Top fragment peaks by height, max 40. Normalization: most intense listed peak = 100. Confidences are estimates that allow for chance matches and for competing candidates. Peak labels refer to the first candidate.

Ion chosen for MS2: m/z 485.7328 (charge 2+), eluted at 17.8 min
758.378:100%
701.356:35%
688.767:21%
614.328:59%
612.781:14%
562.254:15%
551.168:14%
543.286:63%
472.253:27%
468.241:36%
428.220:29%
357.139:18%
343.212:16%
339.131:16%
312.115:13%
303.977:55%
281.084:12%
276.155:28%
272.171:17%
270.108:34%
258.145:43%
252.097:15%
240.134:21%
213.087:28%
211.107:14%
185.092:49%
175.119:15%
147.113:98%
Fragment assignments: 175.119 (y1 +R), 272.171 (y2 +P), 343.212 (y3 +A), 472.253 (y4 +E), 543.286 (y5 +A), 614.328 (y6 +A), 701.356 (y7 +S), 758.378 (y8 +G), 428.220 (y9++ +P), 213.087 (b2 +DP), 270.108 (b3 +G), 357.139 (b4 +S), 252.097 (b3-H2O), 339.131 (b4-H2O), 185.092 (a2)
Interpretation: DPGSAAEAPR [firm, 99%]
Chemical formula: C39H63N13O16
Calculated monoisotopic mass: 969.4516 Da
Mass error: -0.5 ppm
Cleavages seen: 9 of 9
Order not fixed by the main ion series: none

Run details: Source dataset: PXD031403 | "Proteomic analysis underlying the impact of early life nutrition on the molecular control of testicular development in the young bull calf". Material from Bos taurus was analysed. The proteins were cleaved with trypsin. Peptides were fragmented with HCD and the spectra were recorded on Q Exactive.